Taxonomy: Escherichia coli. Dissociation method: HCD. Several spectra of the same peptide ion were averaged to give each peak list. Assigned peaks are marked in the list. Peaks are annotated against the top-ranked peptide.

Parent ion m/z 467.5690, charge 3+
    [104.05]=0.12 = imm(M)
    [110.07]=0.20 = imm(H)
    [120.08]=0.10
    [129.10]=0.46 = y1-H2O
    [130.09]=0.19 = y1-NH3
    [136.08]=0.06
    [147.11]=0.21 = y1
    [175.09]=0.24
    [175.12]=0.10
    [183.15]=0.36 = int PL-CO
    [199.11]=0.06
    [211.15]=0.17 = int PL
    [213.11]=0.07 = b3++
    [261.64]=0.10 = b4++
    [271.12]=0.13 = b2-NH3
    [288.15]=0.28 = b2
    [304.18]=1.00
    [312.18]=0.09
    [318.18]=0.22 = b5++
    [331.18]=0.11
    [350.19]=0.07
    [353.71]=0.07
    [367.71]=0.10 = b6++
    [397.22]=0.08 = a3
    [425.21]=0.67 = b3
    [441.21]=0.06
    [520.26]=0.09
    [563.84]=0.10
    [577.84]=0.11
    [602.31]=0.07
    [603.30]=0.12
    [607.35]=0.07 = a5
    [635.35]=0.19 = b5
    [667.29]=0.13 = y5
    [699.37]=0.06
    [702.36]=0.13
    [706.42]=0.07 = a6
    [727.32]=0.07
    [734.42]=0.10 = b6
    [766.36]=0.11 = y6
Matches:
#1 MRHPLVMGNW[Dioxidation]K	0.95
Mods: dioxidation on W10; Calculated mass: 1399.6853 Da; Share of listed intensity explained: 60%; From protein: Triosephosphate isomerase (tpiA, P0A858); Organism: Escherichia coli; Order not fixed by the main ion series: M1-R2, M7-W10